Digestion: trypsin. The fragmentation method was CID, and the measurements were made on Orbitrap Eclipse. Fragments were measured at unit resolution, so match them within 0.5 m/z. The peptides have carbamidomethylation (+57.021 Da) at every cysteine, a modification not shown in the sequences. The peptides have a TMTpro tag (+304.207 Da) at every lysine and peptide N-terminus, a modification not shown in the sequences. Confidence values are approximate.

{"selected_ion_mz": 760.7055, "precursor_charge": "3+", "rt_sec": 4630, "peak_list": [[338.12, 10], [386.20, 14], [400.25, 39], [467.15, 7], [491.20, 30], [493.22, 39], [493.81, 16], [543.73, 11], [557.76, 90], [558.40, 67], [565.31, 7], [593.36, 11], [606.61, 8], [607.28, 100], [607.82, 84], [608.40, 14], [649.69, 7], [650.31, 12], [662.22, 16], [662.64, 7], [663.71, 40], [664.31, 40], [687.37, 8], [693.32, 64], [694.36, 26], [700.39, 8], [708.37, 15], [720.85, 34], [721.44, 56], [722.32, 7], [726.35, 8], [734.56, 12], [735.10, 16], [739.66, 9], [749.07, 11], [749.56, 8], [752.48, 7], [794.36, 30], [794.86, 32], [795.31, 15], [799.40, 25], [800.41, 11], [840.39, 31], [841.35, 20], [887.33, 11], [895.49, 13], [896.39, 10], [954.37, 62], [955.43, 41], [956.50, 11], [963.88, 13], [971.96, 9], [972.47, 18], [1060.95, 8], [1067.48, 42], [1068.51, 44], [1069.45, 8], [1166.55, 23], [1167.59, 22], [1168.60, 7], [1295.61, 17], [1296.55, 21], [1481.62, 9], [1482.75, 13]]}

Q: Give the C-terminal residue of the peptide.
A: R, that is, arginine.

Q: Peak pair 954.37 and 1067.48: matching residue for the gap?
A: The interval measures 113.11 and matches leucine or isoleucine (L/I), residue mass 113.08.

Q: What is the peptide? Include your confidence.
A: {"ADNGHWEVINFPEEYR": 0.99}

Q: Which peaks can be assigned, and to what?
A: {"338.12": "y2", "400.25": "b5 2+", "467.15": "y3", "491.20": "b2", "493.22": "b6 2+", "557.76": "b7 2+", "607.28": "b8 2+", "662.22": "b4", "664.31": "b9 2+", "693.32": "y5", "694.36": "y5 isotope", "720.85": "b10 2+", "794.86": "b11 2+", "799.40": "b5", "800.41": "b5 isotope", "840.39": "y6", "841.35": "y6 isotope", "895.49": "y14 2+", "954.37": "y7", "955.43": "y7 isotope", "972.47": "b14 2+", "1067.48": "y8", "1166.55": "y9", "1295.61": "y10", "1481.62": "y11"}